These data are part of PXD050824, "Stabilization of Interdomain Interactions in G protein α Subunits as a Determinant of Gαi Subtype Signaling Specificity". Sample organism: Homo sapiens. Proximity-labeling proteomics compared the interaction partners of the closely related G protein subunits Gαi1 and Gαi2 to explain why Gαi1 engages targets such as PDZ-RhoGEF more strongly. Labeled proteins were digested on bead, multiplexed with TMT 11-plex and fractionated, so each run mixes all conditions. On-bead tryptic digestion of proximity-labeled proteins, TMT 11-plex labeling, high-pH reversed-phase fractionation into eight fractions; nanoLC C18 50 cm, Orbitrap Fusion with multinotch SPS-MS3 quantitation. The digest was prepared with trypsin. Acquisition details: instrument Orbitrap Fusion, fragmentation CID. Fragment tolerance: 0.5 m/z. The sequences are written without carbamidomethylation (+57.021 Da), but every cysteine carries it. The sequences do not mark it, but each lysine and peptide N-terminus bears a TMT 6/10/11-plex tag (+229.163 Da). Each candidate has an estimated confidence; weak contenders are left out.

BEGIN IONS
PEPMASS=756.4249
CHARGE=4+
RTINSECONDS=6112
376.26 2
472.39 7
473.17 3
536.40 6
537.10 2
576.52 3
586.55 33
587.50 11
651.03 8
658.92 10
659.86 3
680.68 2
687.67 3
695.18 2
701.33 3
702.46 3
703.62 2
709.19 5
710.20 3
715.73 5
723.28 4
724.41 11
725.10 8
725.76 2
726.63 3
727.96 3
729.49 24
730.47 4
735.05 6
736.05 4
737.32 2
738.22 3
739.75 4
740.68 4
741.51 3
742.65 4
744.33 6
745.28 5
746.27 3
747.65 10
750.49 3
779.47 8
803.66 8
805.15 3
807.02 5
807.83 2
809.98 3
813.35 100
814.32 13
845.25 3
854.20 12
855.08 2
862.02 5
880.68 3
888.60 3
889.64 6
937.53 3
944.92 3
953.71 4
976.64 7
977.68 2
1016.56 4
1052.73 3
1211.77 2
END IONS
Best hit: VNSTANAETQATSAFQTQKPLK
Chance of being right: 99%
Modified residues: only the fixed ones
Precursor mass error: +0.0 ppm
Cleavages seen: 7 of 21
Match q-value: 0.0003
From protein: Retinoblastoma-associated protein (RB1, P06400)
Protein's organism: Homo sapiens
Neutral mass: 3021.670 Da
Order not fixed by the main ion series: V1-E8, T12-A14, F15-K19, P20-L21
Marked peaks:
b19(3+): 813.35
y3: 586.55
y11(2+): 854.20
y8(2+): 724.41
y3 M+1: 587.50
b11(2+): 658.92
y12(2+): 889.64
b8: 1016.56
y13(2+): 953.71
y1: 376.26